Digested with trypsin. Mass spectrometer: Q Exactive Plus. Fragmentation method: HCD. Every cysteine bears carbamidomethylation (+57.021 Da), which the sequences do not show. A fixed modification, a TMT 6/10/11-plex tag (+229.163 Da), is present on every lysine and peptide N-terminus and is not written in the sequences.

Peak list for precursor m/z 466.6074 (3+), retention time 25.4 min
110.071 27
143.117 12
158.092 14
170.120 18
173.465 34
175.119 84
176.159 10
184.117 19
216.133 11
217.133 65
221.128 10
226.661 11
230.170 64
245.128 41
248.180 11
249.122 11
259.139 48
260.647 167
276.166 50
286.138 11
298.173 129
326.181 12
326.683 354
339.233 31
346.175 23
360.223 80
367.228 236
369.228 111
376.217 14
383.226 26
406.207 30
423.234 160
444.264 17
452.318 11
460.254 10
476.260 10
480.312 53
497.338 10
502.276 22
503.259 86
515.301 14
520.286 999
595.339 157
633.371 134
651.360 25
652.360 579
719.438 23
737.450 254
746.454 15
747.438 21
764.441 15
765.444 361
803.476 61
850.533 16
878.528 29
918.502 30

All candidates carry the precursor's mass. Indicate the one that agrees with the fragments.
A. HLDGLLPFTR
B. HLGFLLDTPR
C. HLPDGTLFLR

A

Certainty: 99%
What each peak is:
y1 175.12
y2 276.17
y3 423.23
y4 520.29
y4++ 260.65
y5 633.37
y6 746.45
y7 803.48
y8 918.50
b1 367.23
b1++ 184.12
b2 480.31
b3 595.34
b3++ 298.17
b4 652.36
b4++ 326.68
b5 765.44
b5++ 383.23
b6 878.53
y1-NH3 158.09
y2-NH3 259.14
y3-NH3 406.21
y4-H2O 502.28
y4-NH3 503.26
b5-H2O 747.44
a1 339.23
a2 452.32
a5 737.45
a6 850.53
int. PF-CO 217.13
int. FT-CO 221.13
int. PF 245.13
int. FT 249.12
int. LDG 286.14
int. PFT 346.18
imm(H) 110.07
cleaved tag 230.17